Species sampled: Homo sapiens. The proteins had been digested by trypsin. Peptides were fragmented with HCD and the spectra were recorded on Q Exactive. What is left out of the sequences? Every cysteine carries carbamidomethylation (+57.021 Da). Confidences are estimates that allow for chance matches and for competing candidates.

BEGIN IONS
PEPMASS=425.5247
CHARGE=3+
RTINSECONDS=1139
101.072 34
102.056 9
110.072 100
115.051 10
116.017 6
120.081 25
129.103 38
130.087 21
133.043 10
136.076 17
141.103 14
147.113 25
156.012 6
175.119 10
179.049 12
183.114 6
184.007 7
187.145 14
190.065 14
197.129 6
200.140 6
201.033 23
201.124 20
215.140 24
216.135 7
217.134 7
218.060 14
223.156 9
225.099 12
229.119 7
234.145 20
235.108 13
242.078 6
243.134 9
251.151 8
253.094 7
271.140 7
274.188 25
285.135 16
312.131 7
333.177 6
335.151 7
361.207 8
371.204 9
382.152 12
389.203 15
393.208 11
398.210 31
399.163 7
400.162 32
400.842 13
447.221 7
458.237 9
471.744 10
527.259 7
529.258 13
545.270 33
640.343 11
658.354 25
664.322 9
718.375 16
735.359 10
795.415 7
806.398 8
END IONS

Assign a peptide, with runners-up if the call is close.
GCDFHISSHSK (0.99)

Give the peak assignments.
110.07 [imm(H)], 120.08 [imm(F)], 129.10 [y1-H2O], 130.09 [y1-NH3], 133.04 [imm(C(cam))], 147.11 [y1], 183.11 [int. IS-H2O], 190.07 [a2], 201.12 [int. IS], 216.14 [y2-H2O], 218.06 [b2], 223.16 [int. HI-CO], 225.10 [int. SH], 234.15 [y2], 251.15 [int. HI], 285.14 [int. FH], 312.13 [int. SSH], 371.20 [y3], 389.20 [y7-H2O 2+], 398.21 [y7 2+], 399.16 [int. SSHS], 400.16 [b7-H2O 2+], 458.24 [y4], 471.74 [y8 2+], 527.26 [y5-H2O], 529.26 [y9 2+], 545.27 [y5], 640.34 [y6-H2O], 658.35 [y6], 795.42 [y7]

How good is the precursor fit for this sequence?
By calculation the m/z is 425.5243, which means an error of +1.0 ppm.

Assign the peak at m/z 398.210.
m/z 398.210: y7 2+, the last 7 residues (HISSHSK), charge 2+.

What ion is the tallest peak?
The ion imm(H) gives the peak at m/z 110.072; it corresponds to the immonium ion of histidine.